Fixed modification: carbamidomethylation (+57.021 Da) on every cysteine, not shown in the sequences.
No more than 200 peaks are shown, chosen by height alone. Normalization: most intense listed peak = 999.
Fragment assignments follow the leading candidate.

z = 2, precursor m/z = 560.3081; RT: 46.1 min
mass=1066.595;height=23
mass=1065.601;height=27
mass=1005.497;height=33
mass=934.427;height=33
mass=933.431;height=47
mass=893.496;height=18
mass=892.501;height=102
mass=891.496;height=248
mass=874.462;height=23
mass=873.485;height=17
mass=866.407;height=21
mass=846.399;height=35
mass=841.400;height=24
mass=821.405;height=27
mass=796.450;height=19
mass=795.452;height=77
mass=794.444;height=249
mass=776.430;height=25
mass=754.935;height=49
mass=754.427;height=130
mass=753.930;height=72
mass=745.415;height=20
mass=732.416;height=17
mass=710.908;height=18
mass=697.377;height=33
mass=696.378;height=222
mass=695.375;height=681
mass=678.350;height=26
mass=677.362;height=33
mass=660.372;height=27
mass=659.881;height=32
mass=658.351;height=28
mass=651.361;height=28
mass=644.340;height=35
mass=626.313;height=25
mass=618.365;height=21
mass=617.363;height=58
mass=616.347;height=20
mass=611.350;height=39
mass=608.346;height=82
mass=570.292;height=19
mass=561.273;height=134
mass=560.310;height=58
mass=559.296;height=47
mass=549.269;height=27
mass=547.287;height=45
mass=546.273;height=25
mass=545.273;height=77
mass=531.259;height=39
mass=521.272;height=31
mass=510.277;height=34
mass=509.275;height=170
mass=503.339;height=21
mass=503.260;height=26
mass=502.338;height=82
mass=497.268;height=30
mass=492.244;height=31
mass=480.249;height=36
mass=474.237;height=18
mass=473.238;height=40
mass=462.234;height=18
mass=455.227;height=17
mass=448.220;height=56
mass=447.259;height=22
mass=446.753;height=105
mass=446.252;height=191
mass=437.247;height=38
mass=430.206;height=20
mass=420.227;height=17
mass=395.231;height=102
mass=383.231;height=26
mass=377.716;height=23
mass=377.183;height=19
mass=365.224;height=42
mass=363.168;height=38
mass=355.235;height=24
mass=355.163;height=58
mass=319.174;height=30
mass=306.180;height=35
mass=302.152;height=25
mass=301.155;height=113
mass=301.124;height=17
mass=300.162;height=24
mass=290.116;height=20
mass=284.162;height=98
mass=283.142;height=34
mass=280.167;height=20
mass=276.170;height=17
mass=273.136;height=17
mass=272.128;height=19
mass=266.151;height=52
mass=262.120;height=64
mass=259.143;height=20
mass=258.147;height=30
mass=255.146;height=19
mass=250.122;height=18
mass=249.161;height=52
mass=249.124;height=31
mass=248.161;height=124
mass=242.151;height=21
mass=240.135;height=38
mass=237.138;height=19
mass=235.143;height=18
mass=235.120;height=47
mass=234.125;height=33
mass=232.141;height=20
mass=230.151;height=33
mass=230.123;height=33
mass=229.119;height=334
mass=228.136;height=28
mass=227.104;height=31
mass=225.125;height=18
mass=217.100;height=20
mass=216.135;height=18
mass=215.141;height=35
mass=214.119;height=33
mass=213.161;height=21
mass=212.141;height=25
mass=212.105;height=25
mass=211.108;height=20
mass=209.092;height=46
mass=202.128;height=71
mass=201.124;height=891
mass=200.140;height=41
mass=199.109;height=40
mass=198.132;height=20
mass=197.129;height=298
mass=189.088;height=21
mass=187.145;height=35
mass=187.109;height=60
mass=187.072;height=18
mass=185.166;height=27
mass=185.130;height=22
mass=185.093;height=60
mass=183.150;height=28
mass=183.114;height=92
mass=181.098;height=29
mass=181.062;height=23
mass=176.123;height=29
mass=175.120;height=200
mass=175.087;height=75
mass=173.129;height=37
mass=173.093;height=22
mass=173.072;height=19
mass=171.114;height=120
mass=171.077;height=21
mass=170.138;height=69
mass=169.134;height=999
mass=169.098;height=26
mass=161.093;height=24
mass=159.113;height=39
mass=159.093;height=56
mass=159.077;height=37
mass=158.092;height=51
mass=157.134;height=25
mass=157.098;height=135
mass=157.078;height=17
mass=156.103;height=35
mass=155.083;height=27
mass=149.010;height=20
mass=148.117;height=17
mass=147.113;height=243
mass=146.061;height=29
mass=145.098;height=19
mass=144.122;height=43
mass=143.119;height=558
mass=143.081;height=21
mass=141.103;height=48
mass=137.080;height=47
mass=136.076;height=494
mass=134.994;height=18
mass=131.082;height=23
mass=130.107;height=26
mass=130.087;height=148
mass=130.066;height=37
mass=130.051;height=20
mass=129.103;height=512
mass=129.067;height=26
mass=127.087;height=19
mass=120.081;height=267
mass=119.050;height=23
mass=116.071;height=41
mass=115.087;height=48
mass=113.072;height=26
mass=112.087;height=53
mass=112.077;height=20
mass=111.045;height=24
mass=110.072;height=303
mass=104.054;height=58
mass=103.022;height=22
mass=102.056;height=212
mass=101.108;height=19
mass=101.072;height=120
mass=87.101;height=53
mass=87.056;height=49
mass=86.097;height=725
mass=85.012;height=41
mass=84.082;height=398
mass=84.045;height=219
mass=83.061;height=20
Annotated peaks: 147.113 [y1 +K], 248.161 [y2 +T], 395.231 [y3 +F], 509.275 [y4 +N], 608.346 [y5 +V], 695.375 [y6 +S], 794.444 [y7 +V], 891.496 [y8 +P], 446.252 [y8 2+], 229.119 [b2 +VE], 129.103 [y1-H2O], 130.087 [y1-NH3], 230.151 [y2-H2O], 492.244 [y4-NH3], 677.362 [y6-H2O], 678.350 [y6-NH3], 776.430 [y7-H2O], 873.485 [y8-H2O], 437.247 [y8-H2O 2+], 211.108 [b2-H2O], 201.124 [a2], 560.310 [precursor 2+], 266.151 [int(PVS-H2O)], 283.142 [int(SVN-H2O)], 284.162 [int(PVS)], 301.155 [int(SVN)], 363.168 [int(NFT)], 383.231 [int(PVSV)], 448.220 [int(SVNF)], 462.234 [int(VNFT)], 644.340 [int(PVSVNF)], 84.045 [immonium E-H2O], 84.082 [immonium K-NH3], 87.056 [immonium N], 101.108 [immonium K], 102.056 [immonium E], 120.081 [immonium F], 148.117 [y1 isotope], 202.128 [a2 isotope], 230.123 [b2 isotope], 446.753 [y8 2+ isotope], 447.259 [y8 2+ 2nd isotope], 510.277 [y4 isotope], 696.378 [y6 isotope], 697.377 [y6 2nd isotope], 795.452 [y7 isotope], 796.450 [y7 2nd isotope], 892.501 [y8 isotope]
Proposed sequence: VEPVSVNFTK
Certainty: confident, 99%
Also possible: n/a
Modified residues: none | Chemical formula: C51H82N12O16 | Calculated monoisotopic mass: 1118.5972 Da | Precursor error: +4.0 ppm | Backbone bonds with an ion: 8 of 9 | From protein: Putative glucosylglycerate synthase (KsCSTR_46950, Q1PW44) | Precursor neutral mass: 1118.602 Da | Residues the ladder does not order: V1-E2
Likely also present: GISTPRPLTHDLITR (3+, m/z 559.66): 171.114 [b2], 175.120 [y1], 258.147 [b3], 276.170 [y2], 502.338 [y4], 617.363 [y5], 754.427 [y6]

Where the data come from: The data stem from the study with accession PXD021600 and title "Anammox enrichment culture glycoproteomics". Species in the dataset: Candidatus Kuenenia stuttgartensis and Candidatus Brocadia sapporoensis. Experimental condition: material: enrichment culture biomass. Proteolysis: trypsin. MS2 spectra: HCD, acquired on Q Exactive.